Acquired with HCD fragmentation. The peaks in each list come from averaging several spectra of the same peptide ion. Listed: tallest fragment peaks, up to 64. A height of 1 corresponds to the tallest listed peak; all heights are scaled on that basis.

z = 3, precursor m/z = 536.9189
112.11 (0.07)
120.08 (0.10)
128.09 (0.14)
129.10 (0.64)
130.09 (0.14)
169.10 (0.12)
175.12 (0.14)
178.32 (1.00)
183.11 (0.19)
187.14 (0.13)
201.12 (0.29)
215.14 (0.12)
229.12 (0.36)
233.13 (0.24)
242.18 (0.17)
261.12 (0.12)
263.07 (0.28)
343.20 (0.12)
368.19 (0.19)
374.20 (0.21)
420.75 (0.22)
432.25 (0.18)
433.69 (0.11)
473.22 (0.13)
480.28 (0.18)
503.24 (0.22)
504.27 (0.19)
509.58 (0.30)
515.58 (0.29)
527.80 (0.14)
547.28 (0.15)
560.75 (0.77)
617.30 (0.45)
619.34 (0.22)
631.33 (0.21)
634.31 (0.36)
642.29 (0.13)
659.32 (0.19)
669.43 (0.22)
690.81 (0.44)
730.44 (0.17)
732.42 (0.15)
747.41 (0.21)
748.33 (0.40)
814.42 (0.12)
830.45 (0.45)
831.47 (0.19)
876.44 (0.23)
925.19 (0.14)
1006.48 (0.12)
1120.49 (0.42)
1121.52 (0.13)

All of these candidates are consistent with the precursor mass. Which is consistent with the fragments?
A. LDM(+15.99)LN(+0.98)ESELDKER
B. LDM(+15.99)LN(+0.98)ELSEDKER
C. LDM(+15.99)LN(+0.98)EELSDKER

C
b and y ions matched: 11 for A, 11 for B and 14 for C.

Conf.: very high, 99%
Explained peaks: 560.75 -> y9++; 617.30 -> y10++; 690.81 -> y11++; 1120.49 -> y9; 748.33 -> y12++; 229.12 -> b2; 634.31 -> y5; 515.58 -> p-CH4SO+++; 201.12 -> a2; 876.44 -> y7; 503.24 -> y8++; 747.41 -> y6; 374.20 -> y6++; 432.25 -> y3; 547.28 -> y4; 175.12 -> y1